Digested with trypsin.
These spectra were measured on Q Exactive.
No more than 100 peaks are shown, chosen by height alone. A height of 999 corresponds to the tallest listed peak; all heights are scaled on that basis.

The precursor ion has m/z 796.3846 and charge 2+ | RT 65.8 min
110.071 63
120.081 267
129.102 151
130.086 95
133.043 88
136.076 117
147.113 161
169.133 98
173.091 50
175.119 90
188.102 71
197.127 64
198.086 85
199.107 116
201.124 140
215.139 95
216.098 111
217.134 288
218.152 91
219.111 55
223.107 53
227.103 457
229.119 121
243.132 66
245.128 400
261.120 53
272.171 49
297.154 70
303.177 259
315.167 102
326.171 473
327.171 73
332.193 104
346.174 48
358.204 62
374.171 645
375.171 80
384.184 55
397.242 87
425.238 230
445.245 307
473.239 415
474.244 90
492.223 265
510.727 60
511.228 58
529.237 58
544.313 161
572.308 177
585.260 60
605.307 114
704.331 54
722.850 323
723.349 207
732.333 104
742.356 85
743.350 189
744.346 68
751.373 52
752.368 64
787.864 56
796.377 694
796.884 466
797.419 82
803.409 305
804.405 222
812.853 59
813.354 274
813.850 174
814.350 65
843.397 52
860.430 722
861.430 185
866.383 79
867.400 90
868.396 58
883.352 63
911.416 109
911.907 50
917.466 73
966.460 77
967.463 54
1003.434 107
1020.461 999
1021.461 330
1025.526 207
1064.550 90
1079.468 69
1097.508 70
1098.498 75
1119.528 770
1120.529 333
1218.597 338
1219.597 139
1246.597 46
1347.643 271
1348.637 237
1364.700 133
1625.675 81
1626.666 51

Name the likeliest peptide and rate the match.
FPEVVC(cam)GPTLC(cam)NAK
Conf.: confident
Runners-up: n/a

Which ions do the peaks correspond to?
1020.461 -> y9, 1119.528 -> y10, 860.430 -> y8, 374.171 -> b3, 326.171 -> internal PEV, 227.103 -> internal PE, 473.239 -> b4, 245.128 -> b2, 1218.597 -> y11, 1120.529 -> y10 isotope, 1021.461 -> y9 isotope, 722.850 -> y13^2, 445.245 -> a4, 803.409 -> y7, 217.134 -> a2, 1347.643 -> y12, 120.081 -> immonium F, 492.223 -> y4, 1348.637 -> y12 isotope, 425.238 -> internal PEVV, 804.405 -> y7 isotope, 723.349 -> y13^2 isotope, 861.430 -> y8 isotope, 572.308 -> b5, 147.113 -> y1, 544.313 -> a5, 129.102 -> y1-H2O, 201.124 -> y2-NH3, 1219.597 -> y11 isotope, 229.119 -> internal EV, 199.107 -> internal PT, 605.307 -> y5, 1003.434 -> y9-NH3, 732.333 -> b6, 332.193 -> y3, 315.167 -> y3-NH3, 215.139 -> internal TL, 130.086 -> y1-NH3, 218.152 -> y2, 474.244 -> b4 isotope, 133.043 -> immonium C(cam), 375.171 -> internal TLC(cam), 327.171 -> internal PEV isotope, 197.127 -> internal TL-H2O, 787.864 -> prec-NH3^2, 843.397 -> y8-NH3, 346.174 -> a3

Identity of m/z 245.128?
m/z 245.128 is labelled b2, which refers to the first 2 residues (FP), charge 1+.

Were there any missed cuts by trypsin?
No missed sites.